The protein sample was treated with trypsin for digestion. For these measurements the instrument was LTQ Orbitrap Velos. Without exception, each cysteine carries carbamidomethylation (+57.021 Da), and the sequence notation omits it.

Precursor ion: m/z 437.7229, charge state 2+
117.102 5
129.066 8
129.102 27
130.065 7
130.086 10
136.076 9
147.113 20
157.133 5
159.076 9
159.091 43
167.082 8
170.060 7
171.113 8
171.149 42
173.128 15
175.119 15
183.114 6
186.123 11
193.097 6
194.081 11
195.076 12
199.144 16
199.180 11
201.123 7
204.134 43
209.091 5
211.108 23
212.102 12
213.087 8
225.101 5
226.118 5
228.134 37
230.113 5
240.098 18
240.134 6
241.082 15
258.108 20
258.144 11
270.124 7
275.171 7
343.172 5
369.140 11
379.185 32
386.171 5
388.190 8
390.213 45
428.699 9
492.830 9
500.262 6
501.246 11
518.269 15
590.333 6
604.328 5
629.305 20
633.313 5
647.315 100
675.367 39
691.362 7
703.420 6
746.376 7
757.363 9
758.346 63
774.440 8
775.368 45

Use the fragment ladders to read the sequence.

Precursor (2+) at m/z 437.7229: neutral mass 873.431 Da.

The y ions, taken from the C-terminus, build up from water plus a proton (19.018):
y1 147.113: +128.095 = K
y2 204.134: +57.021 = G
y3 390.213: +186.079 = W
y4 518.269: +128.056 = Q
y5 647.315: +129.046 = E
y6 775.368: +128.053 = Q
From the last y ion up to MH+: 99.07 = V

With a calculated mass of 873.434 Da, VQEQWGK is the matched peptide.

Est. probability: 0.99
Assignments:
y1 +K: 147.113
y2 +G: 204.134
y3 +W: 390.213
y4 +Q: 518.269
y5 +E: 647.315
y6 +Q: 775.368
y6++: 388.190
b2 +VQ: 228.134
y1-H2O: 129.102
y1-NH3: 130.086
y2-H2O: 186.123
y4-H2O: 500.262
y4-NH3: 501.246
y5-H2O: 629.305
y6-H2O: 757.363
y6-NH3: 758.346
y6-H2O++: 379.185
b2-NH3: 211.108
QE-CO internal: 230.113
QE-H2O internal: 240.098
QE internal: 258.108
Imm-W: 159.091